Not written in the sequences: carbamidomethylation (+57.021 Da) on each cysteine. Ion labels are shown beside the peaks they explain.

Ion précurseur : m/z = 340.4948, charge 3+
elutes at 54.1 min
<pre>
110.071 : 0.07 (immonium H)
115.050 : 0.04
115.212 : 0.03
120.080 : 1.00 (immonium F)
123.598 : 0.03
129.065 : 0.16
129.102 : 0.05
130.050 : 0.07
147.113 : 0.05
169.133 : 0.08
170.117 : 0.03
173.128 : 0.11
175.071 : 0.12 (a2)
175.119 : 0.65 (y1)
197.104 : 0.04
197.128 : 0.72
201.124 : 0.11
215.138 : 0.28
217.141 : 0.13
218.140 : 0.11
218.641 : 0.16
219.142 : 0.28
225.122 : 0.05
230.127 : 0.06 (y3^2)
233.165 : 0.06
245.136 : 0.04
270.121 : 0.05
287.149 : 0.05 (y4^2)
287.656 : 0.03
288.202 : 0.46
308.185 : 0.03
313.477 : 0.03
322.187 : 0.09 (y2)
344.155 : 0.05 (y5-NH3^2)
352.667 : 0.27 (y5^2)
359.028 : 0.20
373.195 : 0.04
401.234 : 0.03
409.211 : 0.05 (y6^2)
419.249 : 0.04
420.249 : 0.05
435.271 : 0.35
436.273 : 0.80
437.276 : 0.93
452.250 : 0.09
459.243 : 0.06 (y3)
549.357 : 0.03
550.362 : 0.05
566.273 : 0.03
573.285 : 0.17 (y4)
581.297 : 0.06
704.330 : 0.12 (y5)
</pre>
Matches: {"DSIMNHFR": "confident, 99%"}
Modified residues: none
Calculated monoisotopic mass: 1018.4654 Da
Precursor error: -2.8 ppm
Backbone bonds with an ion: 6 of 7
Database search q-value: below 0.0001
Residues whose order the peaks leave open: D1-S2

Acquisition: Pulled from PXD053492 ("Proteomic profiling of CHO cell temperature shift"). The sample originates from Cricetulus griseus. Sample details: strain: CHO-K1 (monoclonal antibody producing); material: cells; medium: SFM-II; treatment: 37 °C (no shift). The sample was digested using trypsin. Spectra from Orbitrap Eclipse, fragmentation method HCD.